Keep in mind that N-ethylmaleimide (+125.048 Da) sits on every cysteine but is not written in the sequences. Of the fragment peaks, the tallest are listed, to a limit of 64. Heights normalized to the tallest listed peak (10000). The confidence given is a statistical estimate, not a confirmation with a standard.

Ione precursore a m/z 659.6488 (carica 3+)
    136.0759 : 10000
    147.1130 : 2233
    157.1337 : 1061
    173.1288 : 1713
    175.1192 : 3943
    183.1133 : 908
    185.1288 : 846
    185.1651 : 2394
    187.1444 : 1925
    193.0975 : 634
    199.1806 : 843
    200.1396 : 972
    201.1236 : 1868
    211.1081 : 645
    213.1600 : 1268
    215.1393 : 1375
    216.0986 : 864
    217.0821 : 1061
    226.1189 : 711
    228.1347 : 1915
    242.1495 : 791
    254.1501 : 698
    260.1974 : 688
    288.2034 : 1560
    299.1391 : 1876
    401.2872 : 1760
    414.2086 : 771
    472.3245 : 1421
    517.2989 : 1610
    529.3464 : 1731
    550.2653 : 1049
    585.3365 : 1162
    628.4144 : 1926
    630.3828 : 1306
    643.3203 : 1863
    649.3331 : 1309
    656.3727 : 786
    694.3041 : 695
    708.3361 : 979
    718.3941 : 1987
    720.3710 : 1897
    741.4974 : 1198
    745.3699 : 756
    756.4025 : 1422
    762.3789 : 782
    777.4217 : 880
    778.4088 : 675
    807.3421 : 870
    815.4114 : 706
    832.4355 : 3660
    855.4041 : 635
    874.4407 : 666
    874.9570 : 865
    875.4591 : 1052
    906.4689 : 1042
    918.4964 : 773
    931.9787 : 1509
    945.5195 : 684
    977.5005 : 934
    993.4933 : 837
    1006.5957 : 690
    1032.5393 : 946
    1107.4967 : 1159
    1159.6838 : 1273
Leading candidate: (+26.02)-GGYKEFFESEM(+15.99)IADALK (65%)
Identified fragments:
147.1130	y1 +K
260.1974	y2 +L
517.2989	y5 +ADA
630.3828	y6 +I
777.4217	y7 +M(+15.99)
906.4689	y8 +E
993.4933	y9 +S
708.3361	b6
855.4041	b7 +F
136.0759	imm(Y)

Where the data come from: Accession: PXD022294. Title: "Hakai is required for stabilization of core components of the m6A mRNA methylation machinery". The sample under study is from Drosophila melanogaster. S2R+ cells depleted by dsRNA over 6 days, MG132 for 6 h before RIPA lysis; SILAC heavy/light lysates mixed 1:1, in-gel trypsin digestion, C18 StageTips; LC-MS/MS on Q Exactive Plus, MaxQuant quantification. Recorded for this sample: strain: S2R+; material: cells; genotype: control knockdown (lacZ dsRNA). The enzyme used for digestion was trypsin. The mass spectrometer used was Q Exactive Plus, with HCD as the fragmentation method.